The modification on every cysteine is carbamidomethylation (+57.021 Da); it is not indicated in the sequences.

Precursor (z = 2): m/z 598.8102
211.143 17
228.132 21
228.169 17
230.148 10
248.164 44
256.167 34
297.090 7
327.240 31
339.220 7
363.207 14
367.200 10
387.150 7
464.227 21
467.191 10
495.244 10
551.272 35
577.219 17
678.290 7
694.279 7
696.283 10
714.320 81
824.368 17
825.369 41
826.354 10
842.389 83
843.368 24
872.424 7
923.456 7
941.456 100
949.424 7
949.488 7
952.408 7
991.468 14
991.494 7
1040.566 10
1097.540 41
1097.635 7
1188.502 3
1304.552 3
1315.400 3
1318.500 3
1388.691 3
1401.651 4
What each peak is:
y_2 +TK: 248.164
y_4 +TD: 464.227
y_5 +S: 551.272
y_6 +Y: 714.320
y_7 +Q: 842.389
y_8 +V: 941.456
y_10 +GV: 1097.540
b_3 +VGV: 256.167
y_2-H2O: 230.148
y_7-H2O: 824.368
y_7-NH3: 825.369
y_8-H2O: 923.456
a_3: 228.169
internal-VQ: 228.132
Peptide matches:
- VGVVQYSTDTK: 0.99
PTMs: none
Formula: C52H85N13O19
Share of listed intensity explained: 67%
Bonds covered: 7 of 10
Measured neutral mass: 1195.606 Da

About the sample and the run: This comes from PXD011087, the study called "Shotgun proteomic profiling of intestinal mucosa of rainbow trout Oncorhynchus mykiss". This sample is of Oncorhynchus mykiss origin. Experimental condition: material: posterior intestinal mucosa; treatment: mock exposure (sterile tryptic soya broth); time: 3 days post exposure; extract: FASP tryptic digest. Enzymatic digestion was performed using trypsin. The data come from TripleTOF 5600.